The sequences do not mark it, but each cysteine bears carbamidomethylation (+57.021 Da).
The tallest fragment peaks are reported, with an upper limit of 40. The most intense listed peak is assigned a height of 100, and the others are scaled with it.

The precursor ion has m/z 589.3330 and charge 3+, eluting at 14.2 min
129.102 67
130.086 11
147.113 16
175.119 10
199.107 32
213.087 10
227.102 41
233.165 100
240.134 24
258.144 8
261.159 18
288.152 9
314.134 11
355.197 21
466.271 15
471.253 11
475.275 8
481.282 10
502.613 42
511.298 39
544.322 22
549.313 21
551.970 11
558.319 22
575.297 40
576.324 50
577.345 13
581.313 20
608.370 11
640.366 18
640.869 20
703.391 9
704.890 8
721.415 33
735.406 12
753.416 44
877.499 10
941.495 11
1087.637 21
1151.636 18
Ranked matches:
  IFPEKPITHKPM[+15.9949]GVR, probability 0.99
Chemical formula: C81H132N22O20S; Calculated mass: 1764.9709 Da; Precursor mass error: +3.5 ppm; Explained intensity: 63%; Neutral mass: 1764.977 Da; Order not fixed by the main ion series: I1-F2, P6-I7, T8-H9, P11-V14
Annotation: 175.119 is y1 | 575.297 is y5 | 288.152 is y5++ | 703.391 is y6 | 941.495 is y8 | 471.253 is y8++ | 1151.636 is y10 | 576.324 is y10++ | 640.366 is y11++ | 704.890 is y12++ | 753.416 is y13++ | 502.613 is y13+++ | 261.159 is b2 | 511.298 is y5-CH4SO | 877.499 is y8-CH4SO | 1087.637 is y10-CH4SO | 544.322 is y10-CH4SO++ | 608.370 is y11-CH4SO++ | 721.415 is y13-CH4SO++ | 233.165 is a2 | 355.197 is internal-PEK | 577.345 is internal-PITHK | 640.869 is y11++ M+1

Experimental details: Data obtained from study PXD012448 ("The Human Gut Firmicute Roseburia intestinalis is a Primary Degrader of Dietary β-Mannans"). The sample derives from Roseburia intestinalis L1-82. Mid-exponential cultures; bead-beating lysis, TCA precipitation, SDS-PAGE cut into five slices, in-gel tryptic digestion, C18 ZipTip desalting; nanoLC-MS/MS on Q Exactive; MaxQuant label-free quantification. Experimental condition: strain: L1-82; genome: PRJNA30005; medium: YCFA with 0.5% acetylated galactoglucomannan; time: mid-exponential phase. Proteins were subjected to digestion with trypsin. Spectra from Q Exactive, fragmentation method HCD.